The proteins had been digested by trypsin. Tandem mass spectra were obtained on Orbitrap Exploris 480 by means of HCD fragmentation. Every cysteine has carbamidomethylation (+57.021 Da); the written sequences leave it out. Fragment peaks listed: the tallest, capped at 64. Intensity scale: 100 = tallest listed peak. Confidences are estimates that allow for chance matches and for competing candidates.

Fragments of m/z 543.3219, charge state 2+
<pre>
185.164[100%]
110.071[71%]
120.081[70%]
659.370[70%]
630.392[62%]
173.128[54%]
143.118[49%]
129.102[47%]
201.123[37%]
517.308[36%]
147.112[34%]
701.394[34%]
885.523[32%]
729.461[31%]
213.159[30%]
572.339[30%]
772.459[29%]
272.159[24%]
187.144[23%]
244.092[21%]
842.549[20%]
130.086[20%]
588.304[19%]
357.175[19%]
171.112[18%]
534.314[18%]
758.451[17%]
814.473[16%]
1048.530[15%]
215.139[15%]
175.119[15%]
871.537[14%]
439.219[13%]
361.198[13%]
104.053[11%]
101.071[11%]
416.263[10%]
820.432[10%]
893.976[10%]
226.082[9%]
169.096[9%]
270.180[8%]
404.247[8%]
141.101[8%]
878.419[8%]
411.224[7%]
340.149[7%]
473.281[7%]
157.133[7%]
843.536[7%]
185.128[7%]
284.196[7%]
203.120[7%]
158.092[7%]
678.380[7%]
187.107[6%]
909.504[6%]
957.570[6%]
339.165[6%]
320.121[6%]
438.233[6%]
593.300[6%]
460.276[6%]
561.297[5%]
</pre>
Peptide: QDLVLTALGR (confidence 0.99)
Molecular formula: C47H84N14O15 | Calculated mass: 1084.6241 Da | Error: +4.8 ppm | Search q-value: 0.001 | Neutral mass: 1084.629 Da | Residues whose order the peaks leave open: A7-G9
Assignments:
m/z 101.07: a(1)
m/z 158.09: y(1)-NH3
m/z 175.12: y(1)
m/z 226.08: b(2)-H2O
m/z 244.09: b(2)
m/z 339.17: b(3)-H2O
m/z 340.15: b(3)-NH3
m/z 357.18: b(3)
m/z 416.26: y(4)
m/z 438.23: b(4)-H2O
m/z 439.22: b(4)-NH3
m/z 517.31: y(5)
m/z 534.31: parent-H2O++
m/z 630.39: y(6)
m/z 729.46: y(7)
m/z 842.55: y(8)
m/z 957.57: y(9)
Apparently also in the isolation window: VLGLFGDKITTDHISPAGSIK (4+), giving y(1) 147.11, b(2) 213.16, b(3) 270.18, y(4) 404.25, y(6) 572.34, y(7) 659.37, y(8) 772.46